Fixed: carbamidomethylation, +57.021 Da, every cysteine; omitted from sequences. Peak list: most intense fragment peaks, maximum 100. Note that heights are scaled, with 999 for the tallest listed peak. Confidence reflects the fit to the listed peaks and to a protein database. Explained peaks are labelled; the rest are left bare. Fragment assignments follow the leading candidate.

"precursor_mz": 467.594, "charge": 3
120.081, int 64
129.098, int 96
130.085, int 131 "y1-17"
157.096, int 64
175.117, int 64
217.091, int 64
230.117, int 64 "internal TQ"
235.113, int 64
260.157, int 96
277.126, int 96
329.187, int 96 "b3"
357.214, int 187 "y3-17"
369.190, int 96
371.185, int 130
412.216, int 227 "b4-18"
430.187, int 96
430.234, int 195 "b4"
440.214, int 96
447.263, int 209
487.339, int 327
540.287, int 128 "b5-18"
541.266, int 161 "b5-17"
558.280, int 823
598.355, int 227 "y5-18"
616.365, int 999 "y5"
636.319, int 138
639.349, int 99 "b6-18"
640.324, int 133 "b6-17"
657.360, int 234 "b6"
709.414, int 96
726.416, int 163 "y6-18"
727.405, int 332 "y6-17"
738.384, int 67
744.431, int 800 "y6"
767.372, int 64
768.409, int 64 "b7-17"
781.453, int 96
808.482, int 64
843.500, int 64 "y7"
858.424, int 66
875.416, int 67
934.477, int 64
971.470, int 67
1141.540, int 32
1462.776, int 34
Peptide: KAETQVQELQVK (prob. 90%)
Molecular formula: C60H105N17O21
Monoisotopic mass: 1399.7671 Da
Share of listed intensity explained: 57%
Backbone bonds with an ion: 5 of 11
Measured neutral mass: 1399.760 Da

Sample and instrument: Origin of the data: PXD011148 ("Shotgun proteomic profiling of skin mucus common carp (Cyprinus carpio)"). The sample was taken from Cyprinus carpio. Conditions of this sample: material: skin mucus; treatment: non-exposed control; group: non-exposed control. The digestion used trypsin. Instrument = TripleTOF 5600.